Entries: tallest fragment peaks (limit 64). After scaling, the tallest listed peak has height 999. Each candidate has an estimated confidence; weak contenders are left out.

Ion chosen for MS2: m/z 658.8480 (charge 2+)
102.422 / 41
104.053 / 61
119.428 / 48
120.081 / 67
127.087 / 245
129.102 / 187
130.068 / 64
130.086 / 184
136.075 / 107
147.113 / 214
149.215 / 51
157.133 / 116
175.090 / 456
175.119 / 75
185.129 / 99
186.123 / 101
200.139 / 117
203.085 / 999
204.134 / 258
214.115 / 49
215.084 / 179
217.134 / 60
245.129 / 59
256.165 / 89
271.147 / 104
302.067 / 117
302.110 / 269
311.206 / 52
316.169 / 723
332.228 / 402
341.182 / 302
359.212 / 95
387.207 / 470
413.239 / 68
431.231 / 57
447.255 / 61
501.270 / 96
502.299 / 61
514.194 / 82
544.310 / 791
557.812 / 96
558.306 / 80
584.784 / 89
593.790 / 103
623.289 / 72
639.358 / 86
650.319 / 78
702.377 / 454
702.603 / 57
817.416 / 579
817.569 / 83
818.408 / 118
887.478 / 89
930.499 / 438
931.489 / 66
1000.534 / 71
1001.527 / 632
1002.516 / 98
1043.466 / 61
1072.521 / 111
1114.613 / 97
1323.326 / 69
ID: AMIALDGTPN(+0.98)KGK
Est. probability: 99%
PTMs: deamidation on N10
Calculated mass: 1315.6806 Da
Explained intensity: 65%
Bond coverage: 9 of 12
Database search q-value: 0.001
Observed mass: 1315.681 Da
Order not shown by the fragments: A1-M2, L5-D6, G7-T8
Fragment matches: 104.053 M immonium, 129.102 y1-H2O, 130.086 y1-NH3, 147.113 y1, 157.133 IA-CO internal, 175.090 a2, 185.129 IA internal, 186.123 y2-H2O, 203.085 b2, 204.134 y2, 316.169 b3, 332.228 y3, 341.182 PN(+0.98)K internal, 359.212 a4, 387.207 b4, 413.239 IALD internal, 447.255 y4, 501.270 y10(2+), 544.310 y5, 557.812 y11(2+), 702.377 y7, 930.499 y9, 1001.527 y10, 1114.613 y11

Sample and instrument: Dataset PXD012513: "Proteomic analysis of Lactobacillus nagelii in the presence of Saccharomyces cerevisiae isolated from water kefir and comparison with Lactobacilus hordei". Sample details: organism: Liquorilactobacillus hordei; strain: TMW 1.1822; material: whole culture cells; treatment: none (single culture); time: 10 hour; medium: water kefir medium. The protease used was trypsin. Instrument used: Q Exactive HF. Fragmentation used: HCD.